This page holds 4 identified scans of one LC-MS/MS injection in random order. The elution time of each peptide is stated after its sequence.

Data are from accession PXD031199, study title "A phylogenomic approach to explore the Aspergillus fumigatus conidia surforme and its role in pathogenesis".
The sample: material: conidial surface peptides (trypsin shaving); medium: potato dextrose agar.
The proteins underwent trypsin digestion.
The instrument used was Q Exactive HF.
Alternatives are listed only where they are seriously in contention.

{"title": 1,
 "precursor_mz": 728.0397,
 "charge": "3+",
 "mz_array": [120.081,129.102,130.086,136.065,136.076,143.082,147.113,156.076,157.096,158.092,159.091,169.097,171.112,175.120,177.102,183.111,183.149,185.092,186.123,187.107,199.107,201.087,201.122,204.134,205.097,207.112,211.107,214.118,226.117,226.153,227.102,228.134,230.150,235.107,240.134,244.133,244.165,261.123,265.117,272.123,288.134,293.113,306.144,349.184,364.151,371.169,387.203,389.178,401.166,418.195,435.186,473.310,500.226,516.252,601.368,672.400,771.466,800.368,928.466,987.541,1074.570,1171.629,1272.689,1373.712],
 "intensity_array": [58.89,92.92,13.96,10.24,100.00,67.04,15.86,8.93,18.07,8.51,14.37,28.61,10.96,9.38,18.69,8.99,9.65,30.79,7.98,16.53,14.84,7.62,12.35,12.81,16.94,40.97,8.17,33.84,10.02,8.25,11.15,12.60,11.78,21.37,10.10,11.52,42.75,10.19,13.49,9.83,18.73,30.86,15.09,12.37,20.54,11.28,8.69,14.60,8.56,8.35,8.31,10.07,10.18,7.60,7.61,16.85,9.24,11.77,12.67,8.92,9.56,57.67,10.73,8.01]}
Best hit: AAAYEVGFTTPSSEVAQTKPK 0.99
Matched peaks:
136.08,immonium Y
129.10,y1-H2O
143.08,b2
120.08,immonium F
1171.63,y11
244.17,y2
214.12,b3
364.15,int(AYE)
672.40,y6
147.11,y1
306.14,int(AAY)
130.09,y1-NH3
1272.69,y12
473.31,y4
272.12,int(PSS)
1074.57,y10
771.47,y7
987.54,y9
401.17,int(PSSE)
435.19,int(AAYE)
226.15,y2-H2O
1373.71,y13
186.12,a3
601.37,y5
tR = 46.8 min

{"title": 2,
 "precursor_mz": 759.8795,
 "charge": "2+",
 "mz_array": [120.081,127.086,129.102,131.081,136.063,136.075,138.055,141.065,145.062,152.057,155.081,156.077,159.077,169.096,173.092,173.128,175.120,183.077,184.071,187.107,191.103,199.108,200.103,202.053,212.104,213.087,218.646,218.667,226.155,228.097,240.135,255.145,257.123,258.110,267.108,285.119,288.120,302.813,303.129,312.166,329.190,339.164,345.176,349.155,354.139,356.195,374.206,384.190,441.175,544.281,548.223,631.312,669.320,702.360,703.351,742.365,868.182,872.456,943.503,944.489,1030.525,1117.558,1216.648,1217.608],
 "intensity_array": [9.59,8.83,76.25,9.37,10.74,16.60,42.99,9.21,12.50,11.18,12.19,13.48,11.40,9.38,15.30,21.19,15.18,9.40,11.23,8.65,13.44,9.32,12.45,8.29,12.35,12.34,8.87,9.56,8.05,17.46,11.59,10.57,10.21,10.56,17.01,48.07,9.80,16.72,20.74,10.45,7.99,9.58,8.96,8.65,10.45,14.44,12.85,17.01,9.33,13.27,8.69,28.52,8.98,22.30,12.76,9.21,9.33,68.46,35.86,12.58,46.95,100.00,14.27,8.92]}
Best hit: GSGTVSSALGASGTGGPR 0.99
Matched peaks:
1117.56,y13
872.46,y10
285.12,b4-H2O
1030.53,y12
943.50,y11
631.31,y7
702.36,y8
303.13,b4
384.19,b5-H2O
175.12,y1
1216.65,y14
544.28,y6
145.06,b2
212.10,int(GGP)
155.08,int(GP)
159.08,int(GT)
184.07,b3-H2O
255.15,y2-NH3
312.17,y3-NH3
169.10,int(VS-H2O)
131.08,int(GT-CO)
141.07,int(GT-H2O)
742.37,b9-H2O
345.18,int(SGTV)
127.09,int(GP-CO)
187.11,int(VS)
329.19,y3
tR = 32.5 min

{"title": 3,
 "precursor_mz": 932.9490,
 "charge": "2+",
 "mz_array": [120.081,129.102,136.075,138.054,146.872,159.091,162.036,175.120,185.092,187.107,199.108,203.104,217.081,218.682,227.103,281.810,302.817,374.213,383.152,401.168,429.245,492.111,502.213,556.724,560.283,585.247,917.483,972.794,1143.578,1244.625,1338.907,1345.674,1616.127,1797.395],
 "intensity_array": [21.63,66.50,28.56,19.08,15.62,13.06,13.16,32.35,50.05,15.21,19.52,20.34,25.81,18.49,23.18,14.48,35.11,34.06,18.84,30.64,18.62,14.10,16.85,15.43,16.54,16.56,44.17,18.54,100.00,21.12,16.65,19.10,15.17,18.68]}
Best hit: TDTTTTTPEPFIADQAR 0.99
Matched peaks:
1143.58,y10
185.09,int(TT-H2O)
917.48,y8
374.21,y3
175.12,y1
401.17,b4-H2O
217.08,b2
227.10,int(PE)
120.08,immonium F
1244.63,y11
203.10,int(TT)
199.11,int(TP)
1345.67,y12
502.21,b5-H2O
560.28,y5
tR = 45.8 min

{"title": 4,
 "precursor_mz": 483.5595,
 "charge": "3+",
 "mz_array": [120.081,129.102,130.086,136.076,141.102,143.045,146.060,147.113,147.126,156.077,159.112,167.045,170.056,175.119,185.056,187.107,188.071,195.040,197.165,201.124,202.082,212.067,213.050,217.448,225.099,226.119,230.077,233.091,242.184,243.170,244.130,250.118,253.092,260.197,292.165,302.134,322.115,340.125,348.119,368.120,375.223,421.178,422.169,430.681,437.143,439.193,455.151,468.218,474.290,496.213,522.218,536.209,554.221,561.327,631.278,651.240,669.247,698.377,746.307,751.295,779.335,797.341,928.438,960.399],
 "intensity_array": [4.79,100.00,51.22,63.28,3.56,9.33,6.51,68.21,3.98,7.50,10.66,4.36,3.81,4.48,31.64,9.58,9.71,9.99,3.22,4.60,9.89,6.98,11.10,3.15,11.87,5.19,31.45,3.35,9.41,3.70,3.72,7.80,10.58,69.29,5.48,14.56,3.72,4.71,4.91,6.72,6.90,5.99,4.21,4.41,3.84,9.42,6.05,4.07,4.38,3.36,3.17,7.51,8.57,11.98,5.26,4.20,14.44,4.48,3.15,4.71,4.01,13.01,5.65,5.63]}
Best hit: DNYKDDHSVDLK 0.99
Matched peaks:
129.10,y1-H2O
260.20,y2
147.11,y1
136.08,immonium Y
130.09,y1-NH3
230.08,b2
302.13,int(SVD)
561.33,y5
225.10,int(HS)
213.05,b2-NH3
159.11,int(SV-CO)
253.09,int(DH)
202.08,a2
187.11,int(SV)
439.19,int(DHSV)
242.18,y2-H2O
212.07,b2-H2O
375.22,y3
368.12,int(DDH)
455.15,int(DDHS)
928.44,y8
292.17,int(YK)
340.13,int(DHS)
751.30,b6
698.38,y6
474.29,y4
244.13,int(KD)
322.12,int(DHS-H2O)
243.17,y2-NH3
496.21,int(KDDH)
522.22,int(YKDD)
tR = 27.7 min